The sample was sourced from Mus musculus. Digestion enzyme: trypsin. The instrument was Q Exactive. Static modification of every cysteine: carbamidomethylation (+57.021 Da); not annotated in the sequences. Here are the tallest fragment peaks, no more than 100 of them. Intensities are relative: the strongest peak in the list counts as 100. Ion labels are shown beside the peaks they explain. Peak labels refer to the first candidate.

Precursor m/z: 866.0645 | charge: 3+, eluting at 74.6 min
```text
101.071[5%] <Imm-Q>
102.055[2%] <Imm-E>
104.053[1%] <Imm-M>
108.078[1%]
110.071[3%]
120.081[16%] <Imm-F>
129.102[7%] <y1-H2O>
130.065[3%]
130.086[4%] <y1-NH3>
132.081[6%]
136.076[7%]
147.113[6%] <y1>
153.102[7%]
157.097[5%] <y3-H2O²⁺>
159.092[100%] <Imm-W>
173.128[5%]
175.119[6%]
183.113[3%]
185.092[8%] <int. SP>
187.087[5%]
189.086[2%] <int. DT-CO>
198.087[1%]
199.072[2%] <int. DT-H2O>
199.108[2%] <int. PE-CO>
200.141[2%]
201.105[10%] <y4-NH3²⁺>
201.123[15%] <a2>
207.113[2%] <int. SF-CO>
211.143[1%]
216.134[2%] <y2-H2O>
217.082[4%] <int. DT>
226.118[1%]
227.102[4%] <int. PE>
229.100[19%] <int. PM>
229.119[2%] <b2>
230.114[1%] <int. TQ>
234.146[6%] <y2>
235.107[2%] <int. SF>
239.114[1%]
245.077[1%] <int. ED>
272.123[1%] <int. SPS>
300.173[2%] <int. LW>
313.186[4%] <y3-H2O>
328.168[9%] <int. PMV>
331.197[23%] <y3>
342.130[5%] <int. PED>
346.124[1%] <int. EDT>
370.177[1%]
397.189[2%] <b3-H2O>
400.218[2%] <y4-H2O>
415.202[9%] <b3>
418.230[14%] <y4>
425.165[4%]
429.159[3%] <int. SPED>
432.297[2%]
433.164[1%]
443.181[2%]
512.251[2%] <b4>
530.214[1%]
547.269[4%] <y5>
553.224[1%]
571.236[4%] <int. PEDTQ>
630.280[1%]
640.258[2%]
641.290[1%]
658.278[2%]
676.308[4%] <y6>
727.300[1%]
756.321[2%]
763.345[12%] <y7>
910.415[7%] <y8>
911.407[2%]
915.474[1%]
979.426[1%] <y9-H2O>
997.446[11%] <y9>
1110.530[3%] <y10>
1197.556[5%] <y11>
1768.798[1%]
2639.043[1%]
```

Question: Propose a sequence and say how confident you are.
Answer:
* DLWPMVSPEDTQSLSFSEESPSK	high, 99%

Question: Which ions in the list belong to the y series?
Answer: y1, y2, y3, y4, y5, y6, y7, y8, y9, y10 and y11.

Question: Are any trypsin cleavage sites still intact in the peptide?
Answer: Count: 0.

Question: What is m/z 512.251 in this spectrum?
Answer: Peak at m/z 512.251, assigned b4: the first 4 residues (DLWP), charge 1+.